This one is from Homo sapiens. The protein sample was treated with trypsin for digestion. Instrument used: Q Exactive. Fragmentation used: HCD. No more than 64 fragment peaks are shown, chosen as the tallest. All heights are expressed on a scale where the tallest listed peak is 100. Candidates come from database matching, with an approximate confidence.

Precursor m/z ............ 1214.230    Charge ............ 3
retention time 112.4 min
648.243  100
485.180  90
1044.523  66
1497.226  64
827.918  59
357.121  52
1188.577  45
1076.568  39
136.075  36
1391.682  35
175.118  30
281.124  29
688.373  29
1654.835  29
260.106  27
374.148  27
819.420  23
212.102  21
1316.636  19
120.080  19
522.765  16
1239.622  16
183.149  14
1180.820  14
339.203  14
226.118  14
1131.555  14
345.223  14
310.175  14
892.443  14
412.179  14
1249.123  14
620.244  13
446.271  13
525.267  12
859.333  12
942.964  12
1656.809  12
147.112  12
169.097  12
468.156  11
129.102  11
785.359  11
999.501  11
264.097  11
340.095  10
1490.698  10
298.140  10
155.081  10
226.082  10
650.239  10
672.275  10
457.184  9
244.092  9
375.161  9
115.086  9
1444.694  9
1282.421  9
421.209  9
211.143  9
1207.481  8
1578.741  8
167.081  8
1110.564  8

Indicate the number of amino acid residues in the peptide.
Peptide length = 35 residues.

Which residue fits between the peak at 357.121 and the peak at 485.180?
Difference 128.059, in line with glutamine (Q) (residue mass 128.059).

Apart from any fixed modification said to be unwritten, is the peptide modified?
Yes, as follows: cyclisation to pyroglutamate on the N-terminus.

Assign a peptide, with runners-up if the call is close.
#1 (pyro)-QNMQYPNPGMGSAGNLLTEPLQQGSPQMGGQTGLR	near certain, 99%

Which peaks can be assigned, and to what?
136.075,Y immonium
155.081,internal PG
175.118,y1
183.149,internal PL-CO
211.143,internal PL
212.102,internal PN
226.082,b2
226.118,internal PQ
260.106,internal MQ
339.203,internal PLQ
340.095,b3-NH3
345.223,y3
357.121,b3
374.148,internal NMQ
446.271,y4
457.184,a4
468.156,b4-NH3
485.180,b4
522.765,y10 2+
620.244,a5
648.243,b5
688.373,y7
819.420,y8
827.918,y16 2+
859.333,b7
892.443,y17 2+
942.964,y18 2+
999.501,y19 2+
1044.523,y10
1131.555,y11
1188.577,y12
1249.123,y25 2+
1316.636,y13
1391.682,y28 2+
1444.694,y14
1497.226,y30 2+
1654.835,y16